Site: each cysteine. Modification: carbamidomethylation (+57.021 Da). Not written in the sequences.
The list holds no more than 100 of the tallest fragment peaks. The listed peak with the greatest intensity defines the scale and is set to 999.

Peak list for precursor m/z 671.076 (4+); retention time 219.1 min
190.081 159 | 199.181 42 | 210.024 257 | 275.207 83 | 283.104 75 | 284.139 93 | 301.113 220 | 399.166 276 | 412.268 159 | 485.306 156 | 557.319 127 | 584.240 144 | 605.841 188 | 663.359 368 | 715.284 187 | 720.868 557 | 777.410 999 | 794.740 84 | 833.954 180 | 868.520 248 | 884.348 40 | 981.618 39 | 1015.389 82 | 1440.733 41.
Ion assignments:
y2	275.207
b3-H2O	283.104
int(PW)	284.139
b3	301.113
int(PWD)	399.166
y3	412.268
b5	584.240
y11++	605.841
y12++	663.359
int(PWDANM)	715.284
y13++	720.868
y14++	777.410
y15++	833.954
y7	868.520
b8	884.348
y8	981.618
b9	1015.389
y13	1440.733
Suggested sequence: DGQPWDANMILDDGGDLTELLHKK (low); DGQPWDANMILDDGGDLTEILHKK (low)
The sequence fits with Ile and with Leu.
Observed mass: 2680.275 Da

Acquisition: Sample: Pseudomonas putida KT2440. The sample: strain: PaW85 (KT2440 isogenic); material: whole cells; genotype: wild type; medium: M9 glucose + casamino acids; time: mid-log phase. The protease used was trypsin. Acquired on LTQ Orbitrap XL.